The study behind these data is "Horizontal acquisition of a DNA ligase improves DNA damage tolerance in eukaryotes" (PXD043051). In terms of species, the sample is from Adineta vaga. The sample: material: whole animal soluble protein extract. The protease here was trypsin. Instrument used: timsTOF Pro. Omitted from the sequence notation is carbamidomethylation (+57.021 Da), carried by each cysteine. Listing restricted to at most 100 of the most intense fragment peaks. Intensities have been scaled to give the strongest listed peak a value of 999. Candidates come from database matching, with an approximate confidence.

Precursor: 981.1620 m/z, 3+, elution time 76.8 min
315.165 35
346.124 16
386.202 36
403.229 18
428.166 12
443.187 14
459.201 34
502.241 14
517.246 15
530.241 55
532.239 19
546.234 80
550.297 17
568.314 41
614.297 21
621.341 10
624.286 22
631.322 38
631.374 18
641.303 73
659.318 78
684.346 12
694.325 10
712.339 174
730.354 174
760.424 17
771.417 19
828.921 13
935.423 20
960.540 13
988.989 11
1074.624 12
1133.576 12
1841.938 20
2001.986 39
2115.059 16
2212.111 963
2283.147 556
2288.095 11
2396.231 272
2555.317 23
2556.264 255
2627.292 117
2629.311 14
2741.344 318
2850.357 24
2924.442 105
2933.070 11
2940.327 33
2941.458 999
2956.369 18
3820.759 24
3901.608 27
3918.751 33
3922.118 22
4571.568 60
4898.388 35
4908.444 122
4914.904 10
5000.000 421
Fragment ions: 315.165 = b3 | 386.202 = b4 | 459.201 = int(NACL) | 546.234 = b5 | 631.322 = a6 | 631.374 = y7 | 641.303 = b6-H2O | 659.318 = b6 | 712.339 = b7-H2O | 730.354 = b7 | 760.424 = y8 | 960.540 = y10 | 1133.576 = y22-NH3++ | 1841.938 = y18 | 2001.986 = y19 | 2115.059 = y20 | 2212.111 = y21 | 2283.147 = y22 | 2396.231 = y23 | 2556.264 = y24 | 2627.292 = y25 | 2741.344 = y26 | 2941.458 = parent
Sequence: TVNACLAPLCSVDGCHIITVEGLGSVAK, probability 90%
Modified residues: only the fixed ones
Calculated mass: 2940.4507 Da
Error: +4.6 ppm
Intensity explained: 76%
Cleavages seen: 12 of 27
Neutral mass: 2940.464 Da